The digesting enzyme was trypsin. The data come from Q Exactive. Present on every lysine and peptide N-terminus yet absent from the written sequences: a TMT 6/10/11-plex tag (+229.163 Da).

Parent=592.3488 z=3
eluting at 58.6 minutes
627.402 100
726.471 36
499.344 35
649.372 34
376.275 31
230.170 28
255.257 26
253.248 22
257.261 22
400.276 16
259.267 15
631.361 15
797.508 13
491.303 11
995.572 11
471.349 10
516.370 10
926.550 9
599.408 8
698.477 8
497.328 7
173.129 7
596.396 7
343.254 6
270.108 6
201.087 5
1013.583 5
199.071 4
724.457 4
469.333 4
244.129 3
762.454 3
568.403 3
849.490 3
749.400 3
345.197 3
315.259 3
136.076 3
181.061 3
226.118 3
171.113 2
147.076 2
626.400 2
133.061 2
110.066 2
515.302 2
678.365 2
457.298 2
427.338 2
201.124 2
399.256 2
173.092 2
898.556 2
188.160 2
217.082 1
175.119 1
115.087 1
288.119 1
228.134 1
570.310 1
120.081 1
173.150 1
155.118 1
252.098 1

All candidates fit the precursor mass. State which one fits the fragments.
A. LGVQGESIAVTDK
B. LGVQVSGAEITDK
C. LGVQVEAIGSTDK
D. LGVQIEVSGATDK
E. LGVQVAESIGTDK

It's E: LGVQVAESIGTDK. b and y ions matched in the spectrum: 8 for A, 7 for B, 9 for C, 6 for D and 13 for E.

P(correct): 99%
Interpreted peaks:
b4+: 627.402
b5+: 726.471
b3+: 499.344
y4+: 649.372
y1+: 376.275
cleaved tag: 230.170
b2+: 400.276
y4-H2O+: 631.361
b6+: 797.508
y2+: 491.303
b8-H2O+: 995.572
a3+: 471.349
b7+: 926.550
a4+: 599.408
a5+: 698.477
int. SI-CO: 173.129
b1+: 343.254
int. AES-H2O: 270.108
int. AE: 201.087
b8+: 1013.583
int. ES-H2O: 199.071
y5+: 762.454
y6+: 849.490
a1+: 315.259
int. VA: 171.113
int. SI: 201.124
int. AE-CO: 173.092
a7+: 898.556
int. ES: 217.082
int. AES: 288.119
int. VQ: 228.134